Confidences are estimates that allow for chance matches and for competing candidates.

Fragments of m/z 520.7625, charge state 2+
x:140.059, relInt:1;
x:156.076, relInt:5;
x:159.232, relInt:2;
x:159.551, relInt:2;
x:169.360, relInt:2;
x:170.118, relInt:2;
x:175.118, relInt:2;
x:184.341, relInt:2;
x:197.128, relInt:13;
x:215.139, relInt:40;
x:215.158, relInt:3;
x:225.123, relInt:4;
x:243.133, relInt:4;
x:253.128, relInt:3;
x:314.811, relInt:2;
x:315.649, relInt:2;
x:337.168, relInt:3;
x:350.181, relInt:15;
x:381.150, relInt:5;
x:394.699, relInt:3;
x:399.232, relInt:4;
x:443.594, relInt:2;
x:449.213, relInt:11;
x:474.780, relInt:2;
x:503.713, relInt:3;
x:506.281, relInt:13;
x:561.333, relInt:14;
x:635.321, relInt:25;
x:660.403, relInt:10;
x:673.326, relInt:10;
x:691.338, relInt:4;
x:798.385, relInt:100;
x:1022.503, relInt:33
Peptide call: ELYERPPH
Reliability: secure
Formula: C47H69N13O14
Theoretical neutral mass: 1039.5087 Da
Explained intensity: 70%
Termini: one end was not made by the enzyme
Peak labels: {"156.076": "y1", "215.139": "a2", "225.123": "b2-H2O", "243.133": "b2", "253.128": "y2", "337.168": "b5-H2O^2", "350.181": "y3", "394.699": "b6^2", "449.213": "internal YER", "506.281": "y4", "635.321": "y5", "673.326": "b5-H2O", "691.338": "b5", "798.385": "y6"}

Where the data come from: The sample originates from Homo sapiens. Affinity purification mass spectrometry in LS174T colon epithelial cells compared interaction partners of FLAG-tagged IRE1beta and IRE1alpha against empty-vector control cells. Transgene expression was induced with doxycycline, with three pulldown repeats per condition. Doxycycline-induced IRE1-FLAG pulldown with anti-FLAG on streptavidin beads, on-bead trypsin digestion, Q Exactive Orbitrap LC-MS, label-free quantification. Sample details: strain: LS174T; material: colon epithelial cell line. Proteins were digested with trypsin. Run on Q Exactive. Note that fragments of known charge are reported as if singly charged.